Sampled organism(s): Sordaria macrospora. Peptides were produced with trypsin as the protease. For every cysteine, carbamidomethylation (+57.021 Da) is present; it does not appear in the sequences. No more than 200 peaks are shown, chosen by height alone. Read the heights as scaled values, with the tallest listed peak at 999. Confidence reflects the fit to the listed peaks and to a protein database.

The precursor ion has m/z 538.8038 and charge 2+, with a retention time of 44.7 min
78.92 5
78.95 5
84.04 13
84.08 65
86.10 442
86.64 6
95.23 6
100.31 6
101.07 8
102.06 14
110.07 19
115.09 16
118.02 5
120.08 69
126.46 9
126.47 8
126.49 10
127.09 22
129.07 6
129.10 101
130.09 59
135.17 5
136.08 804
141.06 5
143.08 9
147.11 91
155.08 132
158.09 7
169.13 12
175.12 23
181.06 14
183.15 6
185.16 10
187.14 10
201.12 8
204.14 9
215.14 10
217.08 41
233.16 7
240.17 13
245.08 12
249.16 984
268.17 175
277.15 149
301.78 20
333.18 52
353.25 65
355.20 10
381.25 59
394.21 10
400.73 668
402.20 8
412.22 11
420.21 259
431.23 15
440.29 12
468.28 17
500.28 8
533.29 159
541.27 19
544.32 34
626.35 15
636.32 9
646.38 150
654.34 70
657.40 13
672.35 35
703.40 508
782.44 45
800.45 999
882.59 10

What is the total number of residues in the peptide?
Peptide length = 10 residues.

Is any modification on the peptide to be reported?
No, nothing to report.

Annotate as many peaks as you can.
800.45 is y8, 249.16 is a2, 136.08 is immonium Y, 400.73 is y8^2, 703.40 is y7, 86.10 is immonium L/I, 420.21 is y4, 268.17 is int(LPG), 533.29 is y5, 646.38 is y6, 277.15 is b2, 155.08 is int(PG), 129.10 is y1-H2O, 147.11 is y1, 84.08 is immonium K-NH3, 381.25 is int(LPGL), 130.09 is y1-NH3, 333.18 is y3, 782.44 is y8-H2O, 544.32 is b5, 127.09 is int(PG-CO), 468.28 is int(PGLIS), 102.06 is immonium E, 84.04 is immonium E-H2O, 201.12 is int(IS), 402.20 is y4-H2O

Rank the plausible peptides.
YLPGLISGEK
Confidence: very high

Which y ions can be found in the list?
y1, y3, y4, y5, y6, y7 and y8.

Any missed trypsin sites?
It has none.

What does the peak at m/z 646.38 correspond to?
At m/z 646.38 the ion is y6, which denotes the last 6 residues (LISGEK), charge 1+.